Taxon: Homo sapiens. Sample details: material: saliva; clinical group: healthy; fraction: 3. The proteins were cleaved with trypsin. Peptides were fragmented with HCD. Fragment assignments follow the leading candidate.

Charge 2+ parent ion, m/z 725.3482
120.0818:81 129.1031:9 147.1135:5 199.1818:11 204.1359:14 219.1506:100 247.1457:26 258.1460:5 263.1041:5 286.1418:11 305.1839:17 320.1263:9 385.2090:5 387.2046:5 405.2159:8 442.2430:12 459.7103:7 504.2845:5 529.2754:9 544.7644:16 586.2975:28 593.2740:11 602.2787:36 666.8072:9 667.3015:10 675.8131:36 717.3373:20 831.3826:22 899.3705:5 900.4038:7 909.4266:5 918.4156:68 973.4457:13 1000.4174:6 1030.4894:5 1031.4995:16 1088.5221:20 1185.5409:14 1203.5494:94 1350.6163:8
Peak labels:
120.0818	F immonium
129.1031	y1-H2O
147.1135	y1
204.1359	y2
219.1506	a2
247.1457	b2
258.1460	internal GLS
263.1041	internal FN[Deamidated]
286.1418	internal N[Deamidated]GL
305.1839	y3
320.1263	internal FN[Deamidated]G
442.2430	y4
459.7103	y9^2
529.2754	y5
544.7644	y11^2
586.2975	y6
593.2740	y12-H2O^2
602.2787	y12^2
666.8072	y13-H2O^2
667.3015	y13-NH3^2
675.8131	y13^2
717.3373	y7
831.3826	y8
900.4038	y9-H2O
918.4156	y9
1031.4995	y10
1088.5221	y11
1185.5409	y12-H2O
1203.5494	y12
1350.6163	y13
Peptide: VFN[Deamidated]GLSNMGSHTGK
Chance of being right: 0.99
Formula: C61H96N18O21S | Calculated mass: 1448.6718 Da | Explained intensity: 92% | Species: Homo sapiens | Order taken from the database: none